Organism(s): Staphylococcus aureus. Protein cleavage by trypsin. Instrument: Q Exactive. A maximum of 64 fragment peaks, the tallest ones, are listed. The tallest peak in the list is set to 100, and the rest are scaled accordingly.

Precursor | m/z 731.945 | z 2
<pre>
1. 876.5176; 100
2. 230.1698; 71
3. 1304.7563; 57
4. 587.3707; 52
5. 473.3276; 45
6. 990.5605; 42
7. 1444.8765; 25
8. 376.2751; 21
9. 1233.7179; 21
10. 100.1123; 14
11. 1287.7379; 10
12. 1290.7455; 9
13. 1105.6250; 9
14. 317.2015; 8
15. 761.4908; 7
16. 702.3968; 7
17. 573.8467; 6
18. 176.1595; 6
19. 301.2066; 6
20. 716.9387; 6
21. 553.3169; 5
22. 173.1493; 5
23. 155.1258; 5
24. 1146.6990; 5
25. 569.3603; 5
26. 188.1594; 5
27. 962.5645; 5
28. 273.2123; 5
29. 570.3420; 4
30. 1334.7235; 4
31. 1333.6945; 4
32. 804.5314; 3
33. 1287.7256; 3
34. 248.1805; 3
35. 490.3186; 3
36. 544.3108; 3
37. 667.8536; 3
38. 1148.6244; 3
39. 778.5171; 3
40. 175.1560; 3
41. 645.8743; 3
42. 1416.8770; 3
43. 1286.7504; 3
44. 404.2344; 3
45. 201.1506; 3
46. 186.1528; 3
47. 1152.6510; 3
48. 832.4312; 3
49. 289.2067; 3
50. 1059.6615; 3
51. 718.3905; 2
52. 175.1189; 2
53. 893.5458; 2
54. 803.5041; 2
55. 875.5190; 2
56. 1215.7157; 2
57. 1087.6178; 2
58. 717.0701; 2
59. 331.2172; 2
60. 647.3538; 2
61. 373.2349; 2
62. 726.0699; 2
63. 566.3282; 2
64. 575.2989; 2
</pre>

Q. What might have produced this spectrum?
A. (+229.16)-SSK(+229.16)DNPK(+229.16)
Estimated confidence: near certain

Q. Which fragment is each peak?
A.
- y1, 376.2751
- y2, 473.3276
- y3, 587.3707
- y4, 702.3968
- y5, 1059.6615
- y6^2, 573.8467
- b1, 317.2015
- b2, 404.2344
- b3, 761.4908
- b4, 876.5176
- b5, 990.5605
- b6, 1087.6178
- b6^2, 544.3108
- y3-18, 569.3603
- y3-17, 570.3420
- a1, 289.2067
- a5, 962.5645
- intact tag, 230.1698

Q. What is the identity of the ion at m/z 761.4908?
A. m/z 761.4908 is due to b3, that is, the first 3 residues (SSK), charge 1+.

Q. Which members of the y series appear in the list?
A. y1, y2, y3, y4, y5 and y6.

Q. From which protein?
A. Alpha-amylase (malA, A0AAJ5CRW6), residues 116 to 122; number of other genes with the same peptide: 11.